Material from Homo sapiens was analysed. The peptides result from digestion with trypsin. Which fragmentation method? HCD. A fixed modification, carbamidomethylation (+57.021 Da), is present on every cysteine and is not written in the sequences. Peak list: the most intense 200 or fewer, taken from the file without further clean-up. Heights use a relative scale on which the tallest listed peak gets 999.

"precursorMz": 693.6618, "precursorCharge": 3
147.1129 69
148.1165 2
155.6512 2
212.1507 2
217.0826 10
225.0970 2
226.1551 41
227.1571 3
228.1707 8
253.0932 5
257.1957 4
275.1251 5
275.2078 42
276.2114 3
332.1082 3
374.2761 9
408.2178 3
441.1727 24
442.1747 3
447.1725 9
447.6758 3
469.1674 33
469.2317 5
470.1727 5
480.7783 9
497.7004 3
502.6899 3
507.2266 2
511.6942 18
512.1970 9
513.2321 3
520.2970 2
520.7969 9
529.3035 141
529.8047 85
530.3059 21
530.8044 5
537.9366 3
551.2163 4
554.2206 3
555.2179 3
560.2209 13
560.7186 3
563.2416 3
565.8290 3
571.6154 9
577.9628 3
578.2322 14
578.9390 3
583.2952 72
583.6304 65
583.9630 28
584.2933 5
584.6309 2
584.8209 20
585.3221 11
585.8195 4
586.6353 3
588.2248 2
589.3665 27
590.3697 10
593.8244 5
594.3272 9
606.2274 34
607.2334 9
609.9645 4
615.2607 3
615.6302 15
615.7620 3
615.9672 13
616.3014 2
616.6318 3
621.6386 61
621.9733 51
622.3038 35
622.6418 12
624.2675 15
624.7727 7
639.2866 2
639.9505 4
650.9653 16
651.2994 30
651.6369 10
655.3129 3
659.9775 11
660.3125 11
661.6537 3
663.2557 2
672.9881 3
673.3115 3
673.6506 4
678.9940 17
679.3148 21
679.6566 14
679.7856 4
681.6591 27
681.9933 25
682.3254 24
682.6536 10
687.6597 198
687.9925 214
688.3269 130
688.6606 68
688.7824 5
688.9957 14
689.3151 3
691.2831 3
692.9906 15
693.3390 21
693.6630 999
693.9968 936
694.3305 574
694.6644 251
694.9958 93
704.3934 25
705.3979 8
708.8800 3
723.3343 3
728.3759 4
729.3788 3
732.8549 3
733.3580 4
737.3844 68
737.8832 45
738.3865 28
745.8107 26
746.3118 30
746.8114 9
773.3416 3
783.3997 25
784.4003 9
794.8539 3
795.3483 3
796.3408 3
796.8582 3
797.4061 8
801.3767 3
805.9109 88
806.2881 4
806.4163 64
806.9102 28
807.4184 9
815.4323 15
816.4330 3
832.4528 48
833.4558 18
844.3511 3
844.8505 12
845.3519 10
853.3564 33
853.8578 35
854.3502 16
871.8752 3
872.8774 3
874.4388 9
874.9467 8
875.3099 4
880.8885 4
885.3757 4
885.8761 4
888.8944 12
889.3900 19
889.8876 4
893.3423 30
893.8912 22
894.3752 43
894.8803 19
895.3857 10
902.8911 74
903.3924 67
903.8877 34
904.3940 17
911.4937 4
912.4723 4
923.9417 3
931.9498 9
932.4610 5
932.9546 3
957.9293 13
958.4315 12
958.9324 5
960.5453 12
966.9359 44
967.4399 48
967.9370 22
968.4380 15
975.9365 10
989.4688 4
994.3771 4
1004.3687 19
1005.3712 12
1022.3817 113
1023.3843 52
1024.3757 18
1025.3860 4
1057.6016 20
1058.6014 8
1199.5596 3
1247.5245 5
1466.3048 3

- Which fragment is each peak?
  y1 = 147.1129, y1 iso1 = 148.1165, b2 = 217.0826, int. DH-CO = 225.0970, int. PK = 226.1551, int. PK iso1 = 227.1571, int. VK = 228.1707, int. DH = 253.0932, y2-H2O = 257.1957, int. HH = 275.1251, y2 = 275.2078, y2 iso1 = 276.2114, b3 = 332.1082, y3 = 374.2761, y7-NH3++ = 408.2178, a4 = 441.1727, a4 iso1 = 442.1747, b8++ = 447.1725, b8++ iso1 = 447.6758, b4 = 469.1674, b4 iso1 = 470.1727, y8++ = 480.7783, b9-H2O++ = 502.6899, b9++ = 511.6942, b9++ iso1 = 512.1970, y9-H2O++ = 520.2970, y9++ = 529.3035, y9++ iso1 = 529.8047, y9++ iso2 = 530.3059, y9++ iso3 = 530.8044, b10-H2O++ = 551.2163, b10++ = 560.2209, b10++ iso1 = 560.7186, a5 = 578.2322, y15+++ = 583.2952, y15+++ iso1 = 583.6304, y15+++ iso2 = 583.9630, y15+++ iso3 = 584.2933, y10-H2O++ = 584.8209, y10-H2O++ iso1 = 585.3221, y10-H2O++ iso2 = 585.8195, y5 = 589.3665, y5 iso1 = 590.3697, y10++ = 593.8244, b5 = 606.2274, b5 iso1 = 607.2334, b11-H2O++ = 615.2607, b11-H2O++ iso1 = 615.7620, y16+++ = 621.6386, y16+++ iso1 = 621.9733, y16+++ iso2 = 622.3038, y16+++ iso3 = 622.6418, b11++ = 624.2675, b11++ iso1 = 624.7727, y17+++ = 659.9775, y17+++ iso1 = 660.3125, b12-NH3++ = 679.7856, precursor-H2O+++ = 687.6597, precursor-H2O+++ iso1 = 687.9925, precursor-H2O+++ iso2 = 688.3269, precursor-H2O+++ iso3 = 688.6606, precursor+++ = 693.6630, precursor+++ iso1 = 693.9968, precursor+++ iso2 = 694.3305, precursor+++ iso3 = 694.6644, y6 = 704.3934, y6 iso1 = 705.3979, y13-H2O++ = 728.3759, y13++ = 737.3844, y13++ iso1 = 737.8832, y13++ iso2 = 738.3865, b13++ = 745.8107, b13++ iso1 = 746.3118, b13++ iso2 = 746.8114, b14++ = 796.3408, y14++ = 805.9109, y14++ iso1 = 806.4163, y7-NH3 = 815.4323, y7-NH3 iso1 = 816.4330, y7 = 832.4528, y7 iso1 = 833.4558, b15-H2O++ = 844.3511, b15-NH3++ = 844.8505, b15-NH3++ iso1 = 845.3519, b15++ = 853.3564, b15++ iso1 = 853.8578, y15++ = 874.4388, y15++ iso1 = 874.9467, b8 = 893.3423, b16-H2O++ = 893.8912, b16-NH3++ = 894.3752, b16-NH3++ iso1 = 894.8803, b16-NH3++ iso2 = 895.3857, b16++ = 902.8911, b16++ iso1 = 903.3924, b16++ iso2 = 903.8877, b16++ iso3 = 904.3940, y16++ = 931.9498, b17-H2O++ = 957.9293, b17-H2O++ iso1 = 958.4315, b17-H2O++ iso2 = 958.9324, y8 = 960.5453, b17++ = 966.9359, b17++ iso1 = 967.4399, b17++ iso2 = 967.9370, b17++ iso3 = 968.4380, y17++ = 989.4688, b9-H2O = 1004.3687, b9-H2O iso1 = 1005.3712, b9 = 1022.3817, b9 iso1 = 1023.3843, y9 = 1057.6016, y9 iso1 = 1058.6014, b11 = 1247.5245

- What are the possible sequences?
  TDDHHGTEEPKQDTNVKK
Chance of being right: 99%
Also possible: n/a